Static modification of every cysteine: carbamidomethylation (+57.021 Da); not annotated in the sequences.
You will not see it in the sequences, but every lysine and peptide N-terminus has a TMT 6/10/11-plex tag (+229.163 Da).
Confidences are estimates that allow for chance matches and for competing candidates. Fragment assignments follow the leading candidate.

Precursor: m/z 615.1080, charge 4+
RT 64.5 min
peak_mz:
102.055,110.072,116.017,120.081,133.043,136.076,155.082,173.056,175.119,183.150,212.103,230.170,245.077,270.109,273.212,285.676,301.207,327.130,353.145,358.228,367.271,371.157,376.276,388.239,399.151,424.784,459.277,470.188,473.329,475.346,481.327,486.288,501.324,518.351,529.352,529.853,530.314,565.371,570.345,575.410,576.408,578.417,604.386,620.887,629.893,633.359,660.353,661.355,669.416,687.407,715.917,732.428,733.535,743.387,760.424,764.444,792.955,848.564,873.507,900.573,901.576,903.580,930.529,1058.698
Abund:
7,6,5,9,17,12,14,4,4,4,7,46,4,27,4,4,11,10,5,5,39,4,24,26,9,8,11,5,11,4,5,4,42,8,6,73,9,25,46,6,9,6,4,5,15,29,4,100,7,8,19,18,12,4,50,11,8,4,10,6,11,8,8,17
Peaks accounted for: 376.276 (y1 +K) | 733.535 (y2 +K) | 367.271 (y2²⁺) | 848.564 (y3 +D) | 424.784 (y3²⁺) | 481.327 (y4²⁺ +L) | 1058.698 (y5 +P) | 529.853 (y5²⁺) | 565.371 (y6²⁺ +A) | 629.893 (y7²⁺ +E) | 687.407 (y8²⁺ +D) | 715.917 (y9²⁺ +G) | 764.444 (y10²⁺ +P) | 792.955 (y11²⁺ +G) | 301.207 (b1 +A) | 388.239 (b2 +S) | 501.324 (b3 +L) | 661.355 (b4 +C) | 760.424 (b5 +V) | 873.507 (b6 +L) | 930.529 (b7 +G) | 620.887 (y7-H2O²⁺) | 273.212 (a1) | 473.329 (a3) | 633.359 (a4) | 732.428 (a5) | 155.082 (int. GP) | 173.056 (int. GD) | 212.103 (int. GPG) | 245.077 (int. DE) | 270.109 (int. PGD) | 327.130 (int. GPGD) | 399.151 (int. PGDE) | 470.188 (int. PGDEA) | 102.055 (Imm-E) | 133.043 (Imm-C(cam)) | 230.170 (cleaved tag)
Leading candidate: ASLCVLGPGDEAPLDKK (secure, 99%)
Modified residues: only the fixed ones
Elemental formula: C100[13C]12H188N23[15N]3O32S
Theoretical neutral mass: 2456.3917 Da
Explained intensity: 78%
Backbone bonds with an ion: 16 of 16
Taxon: Mus musculus
Observed mass: 2456.403 Da
Residues whose order the peaks leave open: none

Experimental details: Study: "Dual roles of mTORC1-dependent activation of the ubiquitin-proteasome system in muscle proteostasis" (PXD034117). In terms of species, the sample is from Mus musculus. Experimental condition: material: skeletal muscle. Peptides were produced with trypsin as the protease. Measured on Q Exactive HF.